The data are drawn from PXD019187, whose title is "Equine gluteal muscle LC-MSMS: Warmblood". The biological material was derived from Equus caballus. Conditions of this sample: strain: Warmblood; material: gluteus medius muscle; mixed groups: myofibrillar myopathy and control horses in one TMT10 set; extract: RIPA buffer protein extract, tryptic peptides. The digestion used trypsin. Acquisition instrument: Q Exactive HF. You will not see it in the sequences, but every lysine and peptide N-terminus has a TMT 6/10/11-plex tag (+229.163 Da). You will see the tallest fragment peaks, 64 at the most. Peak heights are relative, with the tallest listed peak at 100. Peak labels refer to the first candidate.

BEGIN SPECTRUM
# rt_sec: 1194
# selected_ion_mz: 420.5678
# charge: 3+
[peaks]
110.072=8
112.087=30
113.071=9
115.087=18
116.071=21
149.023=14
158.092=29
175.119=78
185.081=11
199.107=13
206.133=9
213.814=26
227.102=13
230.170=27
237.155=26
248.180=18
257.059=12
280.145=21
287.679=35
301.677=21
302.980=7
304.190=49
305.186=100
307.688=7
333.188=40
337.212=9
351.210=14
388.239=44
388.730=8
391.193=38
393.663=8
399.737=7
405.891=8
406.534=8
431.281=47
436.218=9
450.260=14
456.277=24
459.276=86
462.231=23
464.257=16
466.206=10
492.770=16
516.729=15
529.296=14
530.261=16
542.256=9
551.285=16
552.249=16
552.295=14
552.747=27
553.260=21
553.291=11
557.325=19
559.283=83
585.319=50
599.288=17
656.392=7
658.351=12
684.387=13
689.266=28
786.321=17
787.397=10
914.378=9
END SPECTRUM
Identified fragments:
175.119,y1 +R
333.188,y3 +GT
462.231,y4 +E
559.283,y5 +P
280.145,y5++
658.351,y6 +V
787.397,y7 +E
237.155,b2++ +SR
301.677,b3++ +E
351.210,b4++ +V
399.737,b5++ +P
464.257,b6++ +E
492.770,b7++ +G
158.092,y1-NH3
542.256,y5-NH3
456.277,b2-NH3
585.319,b3-NH3
684.387,b4-NH3
112.087,Imm-R-NH3
230.170,whole tag
Candidates: {"SREVPEGTR": "99%"}
Modified residues: only the fixed ones | Molecular formula: C49[13C]4H91N16[15N]O18 | Monoisotopic mass: 1258.6833 Da | Intensity explained: 38% | Bond coverage: 7 of 8 | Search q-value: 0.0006 | Species: Equus caballus | Neutral mass: 1258.682 Da | Order taken from the database: S1-R2